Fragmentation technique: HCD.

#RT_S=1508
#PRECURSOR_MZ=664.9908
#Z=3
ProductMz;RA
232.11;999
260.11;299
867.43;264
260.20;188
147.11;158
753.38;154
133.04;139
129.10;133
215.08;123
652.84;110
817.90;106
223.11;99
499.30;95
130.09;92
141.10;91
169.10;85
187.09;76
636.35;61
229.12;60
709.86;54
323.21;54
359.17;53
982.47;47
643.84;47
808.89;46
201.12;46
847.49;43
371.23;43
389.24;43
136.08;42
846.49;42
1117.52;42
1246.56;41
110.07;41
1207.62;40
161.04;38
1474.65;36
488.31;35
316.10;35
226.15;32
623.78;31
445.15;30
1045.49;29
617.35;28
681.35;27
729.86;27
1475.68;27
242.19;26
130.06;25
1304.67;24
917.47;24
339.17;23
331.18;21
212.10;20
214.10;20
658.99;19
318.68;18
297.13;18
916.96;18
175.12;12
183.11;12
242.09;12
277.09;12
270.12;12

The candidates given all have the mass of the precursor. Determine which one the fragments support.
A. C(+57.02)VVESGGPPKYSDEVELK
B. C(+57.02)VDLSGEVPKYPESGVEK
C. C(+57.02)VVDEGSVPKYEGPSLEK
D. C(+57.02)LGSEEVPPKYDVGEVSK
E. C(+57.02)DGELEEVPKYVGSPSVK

The answer is A.

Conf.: near certain, 99%
Identified fragments:
147.11: y(1)
260.20: y(2)
389.24: y(3)
488.31: y(4)
617.35: y(5)
982.47: y(8)
1207.62: y(10)
1304.67: y(11)
652.84: y(11)^2
681.35: y(12)^2
709.86: y(13)^2
753.38: y(14)^2
817.90: y(15)^2
867.43: y(16)^2
916.96: y(17)^2
260.11: b(2)
359.17: b(3)
129.10: y(1)-18
130.09: y(1)-17
242.19: y(2)-18
371.23: y(3)-18
643.84: y(11)-18^2
808.89: y(15)-18^2
242.09: b(2)-18
133.04: a(1)
232.11: a(2)
331.18: a(3)
658.99: precursor-18^3
201.12: int(VE-28)
212.10: int(GGP)
226.15: int(PK)
229.12: int(VE)
323.21: int(PPK)
136.08: immonium Y
917.47: y(17)^2 isotope